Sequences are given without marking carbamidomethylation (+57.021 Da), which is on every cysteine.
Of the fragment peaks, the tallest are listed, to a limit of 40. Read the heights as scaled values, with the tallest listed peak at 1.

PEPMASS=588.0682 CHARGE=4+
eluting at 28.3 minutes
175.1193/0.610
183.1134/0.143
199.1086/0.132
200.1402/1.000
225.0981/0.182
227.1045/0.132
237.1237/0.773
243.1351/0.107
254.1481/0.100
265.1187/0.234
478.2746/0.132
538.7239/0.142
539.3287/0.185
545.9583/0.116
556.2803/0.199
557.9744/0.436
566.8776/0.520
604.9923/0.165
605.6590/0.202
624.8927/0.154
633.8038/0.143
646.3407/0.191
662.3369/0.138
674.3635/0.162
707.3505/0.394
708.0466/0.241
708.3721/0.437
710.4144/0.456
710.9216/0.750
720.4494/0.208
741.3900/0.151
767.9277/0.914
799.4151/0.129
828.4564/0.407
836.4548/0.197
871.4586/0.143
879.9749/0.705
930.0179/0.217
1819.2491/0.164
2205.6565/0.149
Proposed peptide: NLTYVSHDGDDKKRPVIVHR
P(correct): 90%
PTMs: none; Calculated mass: 2348.2349 Da; Mass error: +3.7 ppm; Cleavages seen: 9 of 19; From protein: Threonine--tRNA ligase 1, cytoplasmic (TARS1, P26639); Organism: Homo sapiens; Precursor neutral mass: 2348.244 Da
Peak identities:
m/z 175.1193: y1
m/z 200.1402: a2
m/z 225.0981: internal-SH
m/z 237.1237: internal-TY-CO
m/z 265.1187: internal-TY
m/z 557.9744: y14 3+
m/z 566.8776: y9 2+
m/z 674.3635: y17 3+
m/z 708.0466: y18 3+
m/z 710.4144: y12 2+
m/z 710.9216: y12 2+ iso1
m/z 720.4494: y6
m/z 767.9277: y13 2+
m/z 836.4548: y14 2+
m/z 871.4586: y15-NH3 2+
m/z 879.9749: y15 2+

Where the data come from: The origin of the sample is Homo sapiens. The technique used to fragment the peptides was HCD.